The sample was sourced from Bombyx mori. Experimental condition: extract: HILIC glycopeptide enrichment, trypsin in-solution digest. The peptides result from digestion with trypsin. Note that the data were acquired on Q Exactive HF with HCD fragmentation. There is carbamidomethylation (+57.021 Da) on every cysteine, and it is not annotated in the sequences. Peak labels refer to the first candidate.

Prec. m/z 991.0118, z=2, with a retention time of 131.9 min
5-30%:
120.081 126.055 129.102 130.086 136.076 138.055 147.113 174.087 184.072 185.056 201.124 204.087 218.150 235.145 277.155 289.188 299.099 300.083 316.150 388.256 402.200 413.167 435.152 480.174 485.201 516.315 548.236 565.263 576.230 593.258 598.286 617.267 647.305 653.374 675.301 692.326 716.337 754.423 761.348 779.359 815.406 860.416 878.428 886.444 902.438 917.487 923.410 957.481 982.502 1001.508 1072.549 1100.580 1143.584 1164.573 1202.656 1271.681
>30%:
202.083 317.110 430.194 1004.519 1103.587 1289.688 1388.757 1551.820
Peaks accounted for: 147.113 (y1), 218.150 (y2), 289.188 (y3), 388.256 (y4), 516.315 (y5), 653.374 (y6), 754.423 (y7), 917.487 (y8), 1004.519 (y9), 1103.587 (y10), 1202.656 (y11), 1289.688 (y12), 1388.757 (y13), 1551.820 (y14), 202.083 (b2), 317.110 (b3), 430.194 (b4), 593.258 (b5), 692.326 (b6), 779.359 (b7), 878.428 (b8), 129.102 (y1-H2O), 130.086 (y1-NH3), 201.124 (y2-NH3), 1271.681 (y12-H2O), 184.072 (b2-H2O), 185.056 (b2-NH3), 299.099 (b3-H2O), 300.083 (b3-NH3), 413.167 (b4-NH3), 576.230 (b5-NH3), 675.301 (b6-NH3), 761.348 (b7-H2O), 860.416 (b8-H2O), 174.087 (a2), 402.200 (a4), 565.263 (a5), 982.502 (p-NH3++), 277.155 (internal IY), 316.150 (internal SDI), 136.076 (immonium Y)
Proposed peptides:
1. NSDIYVSVVSYTHQVAAK	very strong, 99%
Elemental formula: C88H137N23O29
Calculated mass: 1979.9953 Da
Error: +7.0 ppm
Explained intensity: 81%
Bond coverage: 16 of 17
Protein match: Rab GDP dissociation inhibitor (101738804, A0A8R2ANU0)
Protein's organism: Bombyx mori
Measured neutral mass: 1980.009 Da
Residues whose order the peaks leave open: N1-S2